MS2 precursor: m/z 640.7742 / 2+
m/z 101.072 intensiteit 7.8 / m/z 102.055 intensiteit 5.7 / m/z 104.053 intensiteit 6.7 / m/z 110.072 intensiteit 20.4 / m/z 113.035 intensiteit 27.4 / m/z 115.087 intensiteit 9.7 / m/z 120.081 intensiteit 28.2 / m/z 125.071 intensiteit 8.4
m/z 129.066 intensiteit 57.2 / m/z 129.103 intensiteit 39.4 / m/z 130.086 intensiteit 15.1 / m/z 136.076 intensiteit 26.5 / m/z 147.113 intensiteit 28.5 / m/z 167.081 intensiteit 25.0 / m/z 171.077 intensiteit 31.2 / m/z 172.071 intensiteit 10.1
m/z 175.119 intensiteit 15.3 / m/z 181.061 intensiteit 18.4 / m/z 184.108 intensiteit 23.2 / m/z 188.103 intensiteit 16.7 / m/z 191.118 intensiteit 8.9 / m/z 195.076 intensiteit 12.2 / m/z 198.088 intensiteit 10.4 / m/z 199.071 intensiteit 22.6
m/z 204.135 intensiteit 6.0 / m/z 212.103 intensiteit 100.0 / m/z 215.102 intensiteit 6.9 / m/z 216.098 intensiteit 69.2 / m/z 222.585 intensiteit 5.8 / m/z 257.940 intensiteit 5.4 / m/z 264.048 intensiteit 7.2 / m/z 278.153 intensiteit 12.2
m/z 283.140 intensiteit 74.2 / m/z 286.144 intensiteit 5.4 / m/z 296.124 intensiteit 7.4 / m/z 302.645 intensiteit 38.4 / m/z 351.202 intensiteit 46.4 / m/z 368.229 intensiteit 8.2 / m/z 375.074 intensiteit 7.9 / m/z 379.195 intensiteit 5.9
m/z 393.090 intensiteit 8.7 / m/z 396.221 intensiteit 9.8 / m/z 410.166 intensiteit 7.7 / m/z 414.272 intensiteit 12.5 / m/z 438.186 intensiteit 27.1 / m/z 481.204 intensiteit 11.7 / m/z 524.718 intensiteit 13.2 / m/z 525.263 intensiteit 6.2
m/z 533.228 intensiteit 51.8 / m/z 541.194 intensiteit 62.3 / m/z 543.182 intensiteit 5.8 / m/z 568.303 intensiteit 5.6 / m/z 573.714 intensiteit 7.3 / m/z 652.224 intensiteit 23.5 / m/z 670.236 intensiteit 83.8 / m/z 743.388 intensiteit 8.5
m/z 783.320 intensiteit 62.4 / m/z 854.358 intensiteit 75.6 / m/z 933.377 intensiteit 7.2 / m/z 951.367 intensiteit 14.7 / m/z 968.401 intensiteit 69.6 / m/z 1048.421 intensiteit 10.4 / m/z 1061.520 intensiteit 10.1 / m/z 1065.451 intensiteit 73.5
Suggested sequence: QSPSQQDEM[+15.9949]SK, strong
PTMs: oxidation on M9
Monoisotopic mass: 1279.5350 Da
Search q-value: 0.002
Protein match: Homeobox protein Nkx 2.8 (EmuJ_000544300, A0A068Y7G3)
Protein's organism: Echinococcus multilocularis
Measured neutral mass: 1279.534 Da
Fragment ions:
a1 101.072
imm(E) 102.055
imm(M) 104.053
y1-18 129.103
y1-17 130.086
y1 147.113
a2 188.103
b2-18 198.088
b2-17 199.071
b2 216.098
b3-17 296.124
y9-17^2 524.718
y9^2 533.228
y8-17 951.367
y8 968.401
y9-17 1048.421
y9 1065.451

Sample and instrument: organism=Echinococcus multilocularis. Recorded for this sample: material: metacestode vesicle tissue; method: nanoLC C18, Q Exactive, data-dependent label-free. Cleaved with trypsin. How were the ions fragmented? By HCD.